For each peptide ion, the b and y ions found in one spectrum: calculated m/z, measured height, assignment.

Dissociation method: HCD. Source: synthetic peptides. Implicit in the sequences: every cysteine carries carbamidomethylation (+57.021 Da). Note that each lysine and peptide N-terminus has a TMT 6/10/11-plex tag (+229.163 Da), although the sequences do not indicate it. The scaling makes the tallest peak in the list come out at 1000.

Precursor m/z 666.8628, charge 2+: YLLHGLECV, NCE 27
278.117,350 = y2
378.734,90 = b4(2+)
393.234,50 = b1
407.159,120 = y3
407.245,330 = b5(2+)
463.787,270 = b6(2+)
506.318,60 = b2
528.308,1000 = b7(2+)
577.265,90 = y5
608.323,860 = b8(2+)
619.402,240 = b3
714.324,90 = y6
756.461,300 = b4
813.482,70 = b5
926.566,160 = b6
1055.609,130 = b7

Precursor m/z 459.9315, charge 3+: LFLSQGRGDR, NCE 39
175.119,1000 = y1
252.138,30 = y4(2+)
280.649,70 = y5(2+)
290.146,30 = y2
343.254,680 = b1
344.678,40 = y6(2+)
347.167,260 = y3
388.194,80 = y7(2+)
444.736,100 = y8(2+)
490.323,980 = b2
503.268,10 = y4
516.314,40 = b7(2+)
518.270,370 = y9(2+)
602.338,230 = b9(2+)
603.407,260 = b3
690.439,100 = b4
775.381,20 = y7
875.519,10 = b6

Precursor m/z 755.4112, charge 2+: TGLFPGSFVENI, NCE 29
132.102,30 = y1
246.145,190 = y2
375.187,70 = y3
388.239,20 = b2
501.323,180 = b3
648.392,1000 = b4
802.466,100 = b6
862.430,140 = y8
889.498,310 = b7
1036.567,570 = b8
1135.635,310 = b9
1264.677,340 = b10
1378.720,30 = b11

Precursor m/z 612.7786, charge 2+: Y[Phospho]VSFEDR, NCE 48
175.119,1000 = y1
290.146,400 = y2
419.188,50 = y3
473.200,390 = b1
566.257,50 = y4
572.268,130 = b2
653.289,60 = y5
659.300,130 = b3
752.357,40 = y6
806.369,30 = b4
935.411,10 = b5
1050.438,20 = b6

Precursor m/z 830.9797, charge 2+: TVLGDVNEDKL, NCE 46
331.218,1000 = b1
430.286,500 = b2
489.360,360 = y2
543.370,160 = b3
600.392,80 = b4
604.387,50 = y3
715.419,440 = b5
733.429,30 = y4
814.487,30 = b6
847.472,40 = y5
928.530,40 = b7
946.541,30 = y6
1118.589,20 = y8
1172.600,20 = b9

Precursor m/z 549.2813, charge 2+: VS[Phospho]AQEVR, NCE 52
175.119,1000 = y1
266.148,20 = y4(2+)
274.187,820 = y2
329.239,250 = b1
403.230,40 = y3
531.289,20 = y4
602.326,40 = y5

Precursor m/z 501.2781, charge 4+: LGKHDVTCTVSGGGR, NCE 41
175.119,90 = y1
232.140,10 = y2
289.162,40 = y3
298.869,150 = b4(3+)
337.211,770 = b5(3+)
343.254,30 = b1
346.183,190 = y4
370.234,80 = b6(3+)
379.270,410 = b3(2+)
400.276,20 = b2
403.917,40 = b7(3+)
433.215,680 = y5
447.800,210 = b4(2+)
505.313,1000 = b5(2+)
532.284,190 = y6
554.848,140 = b6(2+)
605.371,110 = b7(2+)
633.331,130 = y7
685.387,40 = b8(2+)
793.362,50 = y8
894.410,30 = y9

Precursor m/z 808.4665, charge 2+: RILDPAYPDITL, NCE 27
132.102,10 = y1
233.150,130 = y2
346.234,20 = y3
386.271,20 = b1
448.282,30 = b6(2+)
529.813,200 = b7(2+)
558.313,380 = y5
578.340,50 = b8(2+)
612.439,30 = b3
635.853,1000 = b9(2+)
692.395,580 = b10(2+)
721.377,90 = y6
727.466,900 = b4
742.919,490 = b11(2+)
889.467,420 = y8
895.556,80 = b6
1058.620,360 = b7
1270.699,60 = b9
1383.783,50 = b10

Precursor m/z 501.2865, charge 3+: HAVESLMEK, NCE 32
219.637,80 = b2(2+)
269.171,150 = b3(2+)
318.683,90 = y3(2+)
333.692,320 = b4(2+)
367.229,110 = b1
376.276,530 = y1
377.208,500 = b5(2+)
433.750,20 = b6(2+)
438.266,370 = b2
505.318,1000 = y2
537.335,210 = b3
636.359,920 = y3
666.377,220 = b4
749.443,70 = y4
753.409,400 = b5
836.475,90 = y5
866.493,160 = b6
965.518,30 = y6
997.534,20 = b7